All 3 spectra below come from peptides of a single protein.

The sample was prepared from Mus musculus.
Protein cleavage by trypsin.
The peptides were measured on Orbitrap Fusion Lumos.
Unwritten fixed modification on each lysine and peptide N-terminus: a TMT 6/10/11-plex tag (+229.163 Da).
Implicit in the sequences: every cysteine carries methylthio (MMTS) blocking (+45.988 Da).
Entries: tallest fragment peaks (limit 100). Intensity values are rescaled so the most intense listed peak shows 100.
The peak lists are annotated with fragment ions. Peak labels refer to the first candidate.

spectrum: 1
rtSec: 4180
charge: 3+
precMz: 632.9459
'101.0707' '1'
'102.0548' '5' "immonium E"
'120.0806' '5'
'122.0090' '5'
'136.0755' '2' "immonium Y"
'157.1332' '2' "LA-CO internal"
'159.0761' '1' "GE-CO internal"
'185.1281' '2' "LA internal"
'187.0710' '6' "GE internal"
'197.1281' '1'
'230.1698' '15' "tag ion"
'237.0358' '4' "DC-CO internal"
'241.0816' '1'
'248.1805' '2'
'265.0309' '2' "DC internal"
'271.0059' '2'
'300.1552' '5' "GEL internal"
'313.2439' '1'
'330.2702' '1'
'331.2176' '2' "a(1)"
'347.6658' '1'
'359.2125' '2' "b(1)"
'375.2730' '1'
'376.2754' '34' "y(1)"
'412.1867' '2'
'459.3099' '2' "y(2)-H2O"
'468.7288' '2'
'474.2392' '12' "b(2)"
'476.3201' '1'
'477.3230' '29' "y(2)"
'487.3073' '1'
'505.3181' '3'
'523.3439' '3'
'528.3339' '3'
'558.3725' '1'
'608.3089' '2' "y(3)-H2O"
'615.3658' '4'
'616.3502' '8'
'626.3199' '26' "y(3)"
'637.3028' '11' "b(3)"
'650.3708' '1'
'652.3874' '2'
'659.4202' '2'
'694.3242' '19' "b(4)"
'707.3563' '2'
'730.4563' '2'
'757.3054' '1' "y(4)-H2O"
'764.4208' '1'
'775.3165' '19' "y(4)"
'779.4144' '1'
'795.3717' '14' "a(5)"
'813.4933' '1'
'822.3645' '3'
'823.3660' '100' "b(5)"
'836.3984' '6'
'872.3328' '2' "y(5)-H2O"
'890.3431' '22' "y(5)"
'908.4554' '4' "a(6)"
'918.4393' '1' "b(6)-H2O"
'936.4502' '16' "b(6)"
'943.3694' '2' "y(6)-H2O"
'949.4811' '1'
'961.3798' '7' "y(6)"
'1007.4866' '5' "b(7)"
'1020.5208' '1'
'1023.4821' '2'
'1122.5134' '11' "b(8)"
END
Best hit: EN[Deamidated]YGELADCCTK
Confidence in the match: 99%
Runners-up: none close

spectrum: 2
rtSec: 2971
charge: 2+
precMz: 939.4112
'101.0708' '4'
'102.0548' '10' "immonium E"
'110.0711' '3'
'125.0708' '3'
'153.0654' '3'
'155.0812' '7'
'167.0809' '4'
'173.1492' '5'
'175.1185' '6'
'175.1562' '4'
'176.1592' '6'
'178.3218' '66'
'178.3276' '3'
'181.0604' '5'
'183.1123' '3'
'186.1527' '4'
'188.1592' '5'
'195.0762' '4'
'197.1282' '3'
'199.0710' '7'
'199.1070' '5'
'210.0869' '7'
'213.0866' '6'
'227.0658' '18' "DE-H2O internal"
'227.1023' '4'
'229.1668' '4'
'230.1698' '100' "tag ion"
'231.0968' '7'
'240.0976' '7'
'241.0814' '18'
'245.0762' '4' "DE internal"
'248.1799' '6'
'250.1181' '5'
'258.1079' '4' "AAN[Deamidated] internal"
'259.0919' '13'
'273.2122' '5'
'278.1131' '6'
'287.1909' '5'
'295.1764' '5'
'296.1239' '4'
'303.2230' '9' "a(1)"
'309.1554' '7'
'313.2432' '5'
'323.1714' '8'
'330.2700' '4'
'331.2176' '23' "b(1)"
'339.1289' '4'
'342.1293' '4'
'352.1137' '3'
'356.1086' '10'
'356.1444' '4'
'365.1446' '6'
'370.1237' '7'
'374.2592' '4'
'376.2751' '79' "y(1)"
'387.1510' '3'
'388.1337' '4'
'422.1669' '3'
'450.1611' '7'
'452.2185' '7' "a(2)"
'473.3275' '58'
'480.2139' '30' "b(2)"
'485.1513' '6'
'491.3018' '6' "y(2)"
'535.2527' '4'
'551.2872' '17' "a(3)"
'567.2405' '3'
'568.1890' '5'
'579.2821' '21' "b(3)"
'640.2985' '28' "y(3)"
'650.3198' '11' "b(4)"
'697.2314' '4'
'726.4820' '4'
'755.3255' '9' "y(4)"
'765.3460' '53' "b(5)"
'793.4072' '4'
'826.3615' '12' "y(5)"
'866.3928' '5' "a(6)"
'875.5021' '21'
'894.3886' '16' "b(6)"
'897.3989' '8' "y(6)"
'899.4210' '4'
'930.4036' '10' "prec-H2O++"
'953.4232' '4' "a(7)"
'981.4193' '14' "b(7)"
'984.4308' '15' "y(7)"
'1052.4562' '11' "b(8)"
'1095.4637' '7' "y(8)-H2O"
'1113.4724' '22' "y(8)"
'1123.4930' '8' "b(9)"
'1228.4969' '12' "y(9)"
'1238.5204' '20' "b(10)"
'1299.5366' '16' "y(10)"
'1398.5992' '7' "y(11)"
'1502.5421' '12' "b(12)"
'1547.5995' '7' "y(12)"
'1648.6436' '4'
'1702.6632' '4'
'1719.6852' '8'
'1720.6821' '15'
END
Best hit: TCVADESAAN[Deamidated]CDK
Confidence in the match: 99%
Runners-up: none close

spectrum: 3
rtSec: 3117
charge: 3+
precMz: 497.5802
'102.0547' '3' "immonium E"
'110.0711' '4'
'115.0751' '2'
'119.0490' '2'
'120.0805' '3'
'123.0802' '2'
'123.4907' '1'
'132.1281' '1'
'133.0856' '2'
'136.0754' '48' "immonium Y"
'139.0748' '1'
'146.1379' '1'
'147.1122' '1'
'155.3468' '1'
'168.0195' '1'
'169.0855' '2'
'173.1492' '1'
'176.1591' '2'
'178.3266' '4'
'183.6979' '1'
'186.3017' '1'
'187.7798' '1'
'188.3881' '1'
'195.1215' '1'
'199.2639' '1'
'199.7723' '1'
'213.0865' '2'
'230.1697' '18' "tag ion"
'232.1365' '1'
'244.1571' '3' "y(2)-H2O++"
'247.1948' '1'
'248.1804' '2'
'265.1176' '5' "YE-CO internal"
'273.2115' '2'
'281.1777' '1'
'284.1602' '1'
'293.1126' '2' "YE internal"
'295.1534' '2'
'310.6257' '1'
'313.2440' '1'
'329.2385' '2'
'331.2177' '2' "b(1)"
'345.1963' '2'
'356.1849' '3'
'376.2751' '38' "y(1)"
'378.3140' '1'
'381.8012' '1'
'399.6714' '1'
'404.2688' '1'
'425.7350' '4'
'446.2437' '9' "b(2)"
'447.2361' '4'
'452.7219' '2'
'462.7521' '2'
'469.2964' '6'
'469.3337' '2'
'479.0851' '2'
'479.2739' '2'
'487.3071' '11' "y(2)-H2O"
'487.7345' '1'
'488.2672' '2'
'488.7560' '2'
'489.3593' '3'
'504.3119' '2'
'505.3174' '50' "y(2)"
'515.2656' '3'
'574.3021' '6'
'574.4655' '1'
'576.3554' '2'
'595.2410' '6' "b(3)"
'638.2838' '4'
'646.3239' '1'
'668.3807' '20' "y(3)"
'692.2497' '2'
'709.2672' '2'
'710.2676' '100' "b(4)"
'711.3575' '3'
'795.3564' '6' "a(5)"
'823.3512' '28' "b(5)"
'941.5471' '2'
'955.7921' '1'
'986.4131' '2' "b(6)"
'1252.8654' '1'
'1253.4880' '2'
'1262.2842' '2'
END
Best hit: TN[Deamidated]CDLYEK
Confidence in the match: 99%
Runners-up: none close

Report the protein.
Albumin (Alb, P07724).

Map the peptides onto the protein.
TCVADESAANCDK (76-88), ENYGELADCCTK (106-117), TNCDLYEK (414-421).

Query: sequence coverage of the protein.
The peptides cover 33 of the 608 residues, i.e. 5%.